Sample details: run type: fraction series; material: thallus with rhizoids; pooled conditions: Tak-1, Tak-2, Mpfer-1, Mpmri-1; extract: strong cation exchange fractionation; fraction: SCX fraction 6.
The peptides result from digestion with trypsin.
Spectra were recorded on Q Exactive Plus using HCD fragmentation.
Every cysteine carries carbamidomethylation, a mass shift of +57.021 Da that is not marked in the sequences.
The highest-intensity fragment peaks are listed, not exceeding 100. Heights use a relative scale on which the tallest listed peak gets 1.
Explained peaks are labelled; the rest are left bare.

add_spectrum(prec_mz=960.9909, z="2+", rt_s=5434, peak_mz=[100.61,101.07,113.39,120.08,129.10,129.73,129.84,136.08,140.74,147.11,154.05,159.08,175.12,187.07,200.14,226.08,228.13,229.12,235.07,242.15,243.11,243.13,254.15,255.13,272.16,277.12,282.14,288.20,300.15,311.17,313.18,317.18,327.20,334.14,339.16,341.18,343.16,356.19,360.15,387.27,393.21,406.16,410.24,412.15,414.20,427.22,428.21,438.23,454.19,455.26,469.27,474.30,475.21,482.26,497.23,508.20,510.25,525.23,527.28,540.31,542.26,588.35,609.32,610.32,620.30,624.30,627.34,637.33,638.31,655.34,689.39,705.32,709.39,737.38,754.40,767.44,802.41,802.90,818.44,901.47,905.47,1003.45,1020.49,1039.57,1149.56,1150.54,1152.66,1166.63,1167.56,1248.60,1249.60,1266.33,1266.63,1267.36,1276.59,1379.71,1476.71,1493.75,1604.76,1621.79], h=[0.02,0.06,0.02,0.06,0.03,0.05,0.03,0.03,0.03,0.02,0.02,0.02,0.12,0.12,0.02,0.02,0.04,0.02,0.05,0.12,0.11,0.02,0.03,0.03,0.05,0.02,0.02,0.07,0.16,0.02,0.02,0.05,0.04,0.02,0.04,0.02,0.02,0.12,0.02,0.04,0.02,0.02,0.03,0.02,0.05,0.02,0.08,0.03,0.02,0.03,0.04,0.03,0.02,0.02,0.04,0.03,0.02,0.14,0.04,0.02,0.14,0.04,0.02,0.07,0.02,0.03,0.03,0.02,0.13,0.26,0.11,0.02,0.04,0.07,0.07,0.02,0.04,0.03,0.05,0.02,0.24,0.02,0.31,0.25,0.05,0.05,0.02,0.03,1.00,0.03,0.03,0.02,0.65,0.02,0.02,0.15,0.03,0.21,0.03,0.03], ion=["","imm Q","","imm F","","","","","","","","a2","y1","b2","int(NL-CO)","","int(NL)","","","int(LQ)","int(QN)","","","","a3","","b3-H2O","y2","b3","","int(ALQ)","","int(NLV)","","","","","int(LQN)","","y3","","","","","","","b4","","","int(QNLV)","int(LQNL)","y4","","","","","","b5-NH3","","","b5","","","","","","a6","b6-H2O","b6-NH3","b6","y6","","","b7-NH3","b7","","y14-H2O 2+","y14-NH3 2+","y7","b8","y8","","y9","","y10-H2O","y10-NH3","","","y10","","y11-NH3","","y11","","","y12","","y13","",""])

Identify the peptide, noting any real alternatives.
DALQNLVFDSETNSVLR
Match confidence: secure, 99%

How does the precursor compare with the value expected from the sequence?
The calculated value is m/z 960.9867, and the resulting error is +4.4 ppm.